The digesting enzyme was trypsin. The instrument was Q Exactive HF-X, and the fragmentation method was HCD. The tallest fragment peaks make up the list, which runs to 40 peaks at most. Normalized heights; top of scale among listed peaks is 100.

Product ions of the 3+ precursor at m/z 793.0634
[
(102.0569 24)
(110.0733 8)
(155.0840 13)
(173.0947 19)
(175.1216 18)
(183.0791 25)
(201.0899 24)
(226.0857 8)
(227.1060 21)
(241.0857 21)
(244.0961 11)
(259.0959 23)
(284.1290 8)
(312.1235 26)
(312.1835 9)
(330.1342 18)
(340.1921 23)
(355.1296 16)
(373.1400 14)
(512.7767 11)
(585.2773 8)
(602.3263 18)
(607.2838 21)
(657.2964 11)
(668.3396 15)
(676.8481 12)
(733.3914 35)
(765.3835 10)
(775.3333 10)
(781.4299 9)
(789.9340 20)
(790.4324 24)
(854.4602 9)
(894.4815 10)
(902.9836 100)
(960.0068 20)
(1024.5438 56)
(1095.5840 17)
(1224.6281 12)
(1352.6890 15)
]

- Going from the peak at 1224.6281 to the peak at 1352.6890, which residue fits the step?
  The spacing comes out at 128.0609. That corresponds to glutamine (Q), residue mass 128.0586.

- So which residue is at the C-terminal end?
  R, arginine.

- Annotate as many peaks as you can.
  175.1216 = y1, 312.1835 = y2, 790.4324 = y6, 1024.5438 = y8, 512.7767 = y8++, 1095.5840 = y9, 1224.6281 = y10, 1352.6890 = y11, 676.8481 = y11++, 733.3914 = y12++, 789.9340 = y13++, 854.4602 = y14++, 902.9836 = y15++, 960.0068 = y16++, 201.0899 = b2, 330.1342 = b3, 668.3396 = y11-NH3++, 183.0791 = b2-H2O, 312.1235 = b3-H2O, 102.0569 = a1, 173.0947 = a2, 226.0857 = int EN-H2O, 227.1060 = int PE, 241.0857 = int EE-H2O, 244.0961 = int EN, 259.0959 = int EE, 340.1921 = int PEI, 355.1296 = int EEN-H2O, 373.1400 = int EEN, 110.0733 = imm. H

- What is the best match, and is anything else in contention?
  EAEENPEIIQEAPHTTYIHR, probability 0.99